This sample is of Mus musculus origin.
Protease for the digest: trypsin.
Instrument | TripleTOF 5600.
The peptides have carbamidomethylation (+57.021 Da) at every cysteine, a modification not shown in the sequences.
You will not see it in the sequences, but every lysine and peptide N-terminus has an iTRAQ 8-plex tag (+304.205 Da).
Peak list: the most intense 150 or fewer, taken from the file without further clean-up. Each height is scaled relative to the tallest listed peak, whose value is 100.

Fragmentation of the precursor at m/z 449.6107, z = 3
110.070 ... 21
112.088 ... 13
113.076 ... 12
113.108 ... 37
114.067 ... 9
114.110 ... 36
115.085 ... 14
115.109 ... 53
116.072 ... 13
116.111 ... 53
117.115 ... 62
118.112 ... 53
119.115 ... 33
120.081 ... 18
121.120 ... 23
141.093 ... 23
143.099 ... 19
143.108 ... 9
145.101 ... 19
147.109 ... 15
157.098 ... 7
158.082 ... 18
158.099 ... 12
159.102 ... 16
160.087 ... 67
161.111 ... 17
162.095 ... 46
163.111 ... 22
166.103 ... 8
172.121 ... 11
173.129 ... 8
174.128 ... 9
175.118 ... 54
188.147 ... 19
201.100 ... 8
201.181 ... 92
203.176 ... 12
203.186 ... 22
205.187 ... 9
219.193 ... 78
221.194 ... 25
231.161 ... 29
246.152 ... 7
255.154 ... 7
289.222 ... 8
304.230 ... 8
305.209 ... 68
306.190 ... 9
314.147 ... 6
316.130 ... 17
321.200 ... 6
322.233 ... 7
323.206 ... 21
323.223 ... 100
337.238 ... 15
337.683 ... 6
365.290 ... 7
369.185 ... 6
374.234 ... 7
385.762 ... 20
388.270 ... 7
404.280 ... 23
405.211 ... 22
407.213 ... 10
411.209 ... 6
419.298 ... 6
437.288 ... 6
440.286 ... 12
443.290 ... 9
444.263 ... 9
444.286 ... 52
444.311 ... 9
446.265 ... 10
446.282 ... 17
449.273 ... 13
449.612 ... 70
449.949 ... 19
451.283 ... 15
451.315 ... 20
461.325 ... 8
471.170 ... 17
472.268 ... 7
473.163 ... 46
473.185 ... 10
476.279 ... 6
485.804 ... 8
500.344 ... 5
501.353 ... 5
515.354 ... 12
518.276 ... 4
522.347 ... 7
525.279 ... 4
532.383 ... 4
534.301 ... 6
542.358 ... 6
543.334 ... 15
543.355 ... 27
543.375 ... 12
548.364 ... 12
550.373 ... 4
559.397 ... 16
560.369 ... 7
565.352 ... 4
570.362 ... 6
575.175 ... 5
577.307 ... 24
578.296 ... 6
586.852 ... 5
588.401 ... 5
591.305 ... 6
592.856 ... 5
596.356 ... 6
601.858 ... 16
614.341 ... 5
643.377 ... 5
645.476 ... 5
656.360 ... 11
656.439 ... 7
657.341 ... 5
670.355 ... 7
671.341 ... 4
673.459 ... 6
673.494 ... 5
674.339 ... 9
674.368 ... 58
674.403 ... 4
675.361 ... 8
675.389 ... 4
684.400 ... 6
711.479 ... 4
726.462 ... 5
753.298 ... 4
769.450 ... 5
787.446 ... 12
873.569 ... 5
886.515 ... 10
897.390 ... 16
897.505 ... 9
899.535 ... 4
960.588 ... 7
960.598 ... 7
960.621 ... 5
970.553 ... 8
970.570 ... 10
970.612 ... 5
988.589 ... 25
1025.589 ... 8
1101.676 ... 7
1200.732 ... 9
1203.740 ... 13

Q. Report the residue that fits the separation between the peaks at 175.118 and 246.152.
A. Subtraction gives 71.034, which matches the residue mass of alanine (A) (71.037).

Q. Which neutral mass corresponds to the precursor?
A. (m/z − 1.00728) × 3 = 1345.810 Da.

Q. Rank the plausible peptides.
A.
1. RVLPMSIAR	99%

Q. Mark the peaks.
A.
449.612,parent 3+
305.209,intact tag
117.115,reporter
674.368,y_6
175.118,y_1
115.109,reporter
118.112,reporter
116.111,reporter
113.108,reporter
114.110,reporter
119.115,reporter
231.161,b_1 2+
543.355,b_2-NH3
988.589,b_6
577.307,y_5
121.120,reporter
385.762,b_4 2+
449.949,parent 3+ 13C
451.283,b_5 2+
337.238,b_3 2+
112.088,imm. R-NH3
787.446,y_7
656.360,y_6-H2O
446.265,y_4
970.570,b_6-H2O
886.515,y_8
1101.676,b_7
246.152,y_2
656.439,b_3-NH3
960.588,a_6
560.369,b_2
673.459,b_3
337.683,y_6 2+
586.852,b_8 2+
645.476,a_3
657.341,y_6-NH3
769.450,y_7-H2O
532.383,a_2

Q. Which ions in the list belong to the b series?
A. b1, b2, b3, b4, b5, b6, b7 and b8.

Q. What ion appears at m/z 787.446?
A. The signal at m/z 787.446 corresponds to y_7, namely the last 7 residues (LPMSIAR), charge 1+.

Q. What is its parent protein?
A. Tyrosine-protein phosphatase non-receptor type 12 (Ptpn12, P35831), residues 644 to 652.

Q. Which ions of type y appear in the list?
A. y1, y2, y4, y5, y6, y7 and y8.